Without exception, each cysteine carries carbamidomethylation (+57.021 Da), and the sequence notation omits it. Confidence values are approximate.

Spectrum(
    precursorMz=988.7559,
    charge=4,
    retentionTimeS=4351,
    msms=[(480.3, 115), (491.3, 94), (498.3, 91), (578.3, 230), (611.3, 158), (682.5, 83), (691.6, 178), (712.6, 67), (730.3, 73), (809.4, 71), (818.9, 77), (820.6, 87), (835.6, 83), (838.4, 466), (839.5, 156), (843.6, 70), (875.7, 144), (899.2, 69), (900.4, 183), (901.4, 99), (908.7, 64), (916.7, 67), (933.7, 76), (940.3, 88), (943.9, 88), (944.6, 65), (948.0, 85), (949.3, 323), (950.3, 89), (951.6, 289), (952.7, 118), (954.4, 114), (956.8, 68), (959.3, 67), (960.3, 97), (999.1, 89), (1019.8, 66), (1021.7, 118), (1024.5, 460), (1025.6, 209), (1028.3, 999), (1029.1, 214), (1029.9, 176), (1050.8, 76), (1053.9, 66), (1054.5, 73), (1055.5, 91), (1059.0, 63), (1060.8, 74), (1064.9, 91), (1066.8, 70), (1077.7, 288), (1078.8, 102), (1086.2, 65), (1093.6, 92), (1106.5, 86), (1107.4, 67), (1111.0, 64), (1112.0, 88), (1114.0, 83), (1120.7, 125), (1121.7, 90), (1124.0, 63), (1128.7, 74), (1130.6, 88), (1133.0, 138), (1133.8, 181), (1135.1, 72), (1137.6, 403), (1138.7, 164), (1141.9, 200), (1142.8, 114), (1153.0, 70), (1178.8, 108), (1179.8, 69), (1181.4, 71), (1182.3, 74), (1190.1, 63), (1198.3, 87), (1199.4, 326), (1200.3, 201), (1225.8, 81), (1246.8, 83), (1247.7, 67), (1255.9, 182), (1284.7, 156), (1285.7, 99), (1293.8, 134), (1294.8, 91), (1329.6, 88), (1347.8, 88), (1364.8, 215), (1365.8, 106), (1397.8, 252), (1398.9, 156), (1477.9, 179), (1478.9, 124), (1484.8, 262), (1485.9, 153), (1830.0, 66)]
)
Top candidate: LVEWHQLDVSSFLDQVTGFLGEHGQLDGLSSSPPKK at M+1, fairly confident
PTMs: none; Chemical formula: C178H272N46O56; Calculated monoisotopic mass: 3949.9850 Da; Bond coverage: 15 of 35; Source protein: UBX domain-containing protein 7 (UBXN7, O94888); Taxon: Homo sapiens; Observed mass: 3950.994 Da (M+1 peak); Order not shown by the fragments: L1-Q6, L7-D8, V16-G18, G21-Q25, L26-D27, S30-K36
Ions assigned:
y7: 730.3
y8: 843.6
y9: 900.4
y11: 1128.7
y16++: 818.9
y17++: 875.7
y18++: 949.3
y21++: 1077.7
y22++: 1141.9
y23++: 1199.4
y24++: 1255.9
y25++: 1329.6
y27+++: 944.6
y30+++: 1053.9
b8: 1021.7
b9: 1120.7
b14++: 835.6
y23-H2O++: 1190.1
b34-H2O++: 1830.0
y20++ or b18++: 1028.3
y9 13C: 901.4
b9 13C: 1121.7

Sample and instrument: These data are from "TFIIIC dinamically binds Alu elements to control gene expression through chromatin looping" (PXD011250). Origin (species): Homo sapiens. Recorded for this sample: extract: chromatin immunoprecipitation, on-bead tryptic digest. Cleaved with trypsin. The spectra come from LTQ Orbitrap Velos, and fragmentation was by CID. Fragments were measured at unit resolution, so match them within 0.5 m/z.